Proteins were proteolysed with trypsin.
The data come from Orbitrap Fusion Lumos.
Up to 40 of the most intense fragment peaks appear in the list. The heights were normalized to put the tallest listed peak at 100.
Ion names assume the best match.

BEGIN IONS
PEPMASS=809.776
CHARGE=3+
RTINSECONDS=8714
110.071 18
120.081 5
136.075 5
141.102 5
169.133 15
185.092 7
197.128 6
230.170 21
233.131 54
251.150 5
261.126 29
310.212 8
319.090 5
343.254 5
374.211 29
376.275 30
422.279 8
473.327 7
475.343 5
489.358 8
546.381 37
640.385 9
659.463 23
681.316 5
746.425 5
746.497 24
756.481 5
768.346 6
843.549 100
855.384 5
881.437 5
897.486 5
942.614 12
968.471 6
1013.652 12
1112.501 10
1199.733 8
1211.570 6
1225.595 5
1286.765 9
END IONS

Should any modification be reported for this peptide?
The answer is yes: oxidation on M1 and a TMT 6/10/11-plex tag on K20.

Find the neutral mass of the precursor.
2426.306 Da, which is the difference m/z − 1.00728 multiplied by 3.

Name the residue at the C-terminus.
Lysine, i.e. K.

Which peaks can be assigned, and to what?
- 376.275: y1+ +K[+229.1629]
- 489.358: y2+ +L
- 546.381: y3+ +G
- 659.463: y4+ +L
- 746.497: y5+ +S
- 843.549: y6+ +P
- 422.279: y6++
- 942.614: y7+ +V
- 1013.652: y8+ +A
- 1199.733: y9+ +W
- 1286.765: y10+ +S
- 261.126: b2+ +M[+15.9949]L
- 374.211: b3+ +I
- 197.128: b2-CH4SO+
- 310.212: b3-CH4SO+
- 233.131: a2+
- 185.092: internal PS
- 251.150: internal LH
- 110.071: imm. H
- 230.170: whole tag

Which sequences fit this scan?
M[+15.9949]LISSEDVLHSWAVPSLGLK[+229.1629], probability 0.99

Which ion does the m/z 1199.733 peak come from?
m/z 1199.733 = y9+; the last 9 residues (WAVPSLGLK), charge 1+.

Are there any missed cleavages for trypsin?
Count: 0.

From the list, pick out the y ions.
y1, y2, y3, y4, y5, y6, y7, y8, y9 and y10.

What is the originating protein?
Cytochrome c oxidase subunit 2 (MT-CO2, P48890), residues 152 to 171 (shared; other genes: 1).